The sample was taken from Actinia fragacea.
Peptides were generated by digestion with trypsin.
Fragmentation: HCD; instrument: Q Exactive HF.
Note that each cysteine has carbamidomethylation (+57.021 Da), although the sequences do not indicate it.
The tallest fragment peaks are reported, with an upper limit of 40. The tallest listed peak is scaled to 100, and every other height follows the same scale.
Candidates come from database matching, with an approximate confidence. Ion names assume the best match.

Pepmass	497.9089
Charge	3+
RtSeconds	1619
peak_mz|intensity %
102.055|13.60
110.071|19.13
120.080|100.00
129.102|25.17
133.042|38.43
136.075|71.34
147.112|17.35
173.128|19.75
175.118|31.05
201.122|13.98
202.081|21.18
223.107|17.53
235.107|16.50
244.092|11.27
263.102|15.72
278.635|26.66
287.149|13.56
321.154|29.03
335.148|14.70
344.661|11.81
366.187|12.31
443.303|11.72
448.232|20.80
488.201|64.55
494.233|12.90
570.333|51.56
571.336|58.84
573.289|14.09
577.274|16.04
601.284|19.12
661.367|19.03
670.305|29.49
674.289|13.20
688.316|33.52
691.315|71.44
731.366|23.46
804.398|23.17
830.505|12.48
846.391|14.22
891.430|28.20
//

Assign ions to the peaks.
175.118 y1 +R, 335.148 y2 +C, 448.232 y3 +I, 577.274 y4 +E, 691.315 y5 +N, 804.398 y6 +I, 891.430 y7 +S, 488.201 b4, 601.284 b5 +I, 688.316 b6 +S, 344.661 b6^2, 674.289 y5-NH3, 670.305 b6-H2O, 573.289 a5, 102.055 Imm-E, 133.042 Imm-C(cam)

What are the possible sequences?
RGCNISINEICR (prob. 99%)

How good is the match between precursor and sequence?
The m/z should be 497.9100 in theory, so the error is -2.2 ppm.

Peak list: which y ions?
y1, y2, y3, y4, y5, y6 and y7.